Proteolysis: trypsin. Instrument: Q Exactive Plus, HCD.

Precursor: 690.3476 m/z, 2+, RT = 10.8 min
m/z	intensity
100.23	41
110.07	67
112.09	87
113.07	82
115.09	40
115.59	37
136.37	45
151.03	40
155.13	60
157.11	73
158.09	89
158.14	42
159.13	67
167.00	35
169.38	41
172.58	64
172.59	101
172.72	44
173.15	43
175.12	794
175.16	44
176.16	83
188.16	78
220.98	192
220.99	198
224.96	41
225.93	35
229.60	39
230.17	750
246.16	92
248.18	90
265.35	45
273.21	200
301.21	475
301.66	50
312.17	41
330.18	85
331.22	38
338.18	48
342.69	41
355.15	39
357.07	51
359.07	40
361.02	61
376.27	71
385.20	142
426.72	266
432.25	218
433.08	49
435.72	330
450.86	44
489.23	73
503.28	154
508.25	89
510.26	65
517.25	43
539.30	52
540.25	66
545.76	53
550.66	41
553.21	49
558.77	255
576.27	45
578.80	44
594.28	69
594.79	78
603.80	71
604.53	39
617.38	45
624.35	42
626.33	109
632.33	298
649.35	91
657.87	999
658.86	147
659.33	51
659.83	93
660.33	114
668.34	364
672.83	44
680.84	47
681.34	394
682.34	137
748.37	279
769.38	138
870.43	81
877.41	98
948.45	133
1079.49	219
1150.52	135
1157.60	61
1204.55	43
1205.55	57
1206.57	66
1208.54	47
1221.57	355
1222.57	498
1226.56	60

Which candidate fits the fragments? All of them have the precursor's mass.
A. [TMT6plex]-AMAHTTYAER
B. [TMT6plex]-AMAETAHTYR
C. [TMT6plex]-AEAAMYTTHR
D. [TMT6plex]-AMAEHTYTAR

D

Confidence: strong, 90%
Fragment matches: {"imm H": 110.07, "imm R-NH3": 112.09, "y1-H2O": 157.11, "y1-NH3": 158.09, "y1": 175.12, "intact tag": 230.17, "y2": 246.16, "a1": 273.21, "b1": 301.21, "y3-NH3": 330.18, "b5²⁺": 385.20, "b6-H2O²⁺": 426.72, "b2": 432.25, "b6²⁺": 435.72, "b3": 503.28, "b7-H2O²⁺": 508.25, "y4": 510.26, "b7²⁺": 517.25, "y9²⁺": 540.25, "b8-H2O²⁺": 558.77, "y5-NH3": 594.28, "b4": 632.33, "p-H2O²⁺": 681.34, "y6": 748.37, "b5": 769.38, "b6": 870.43, "y7": 877.41, "y8": 948.45, "y9": 1079.49}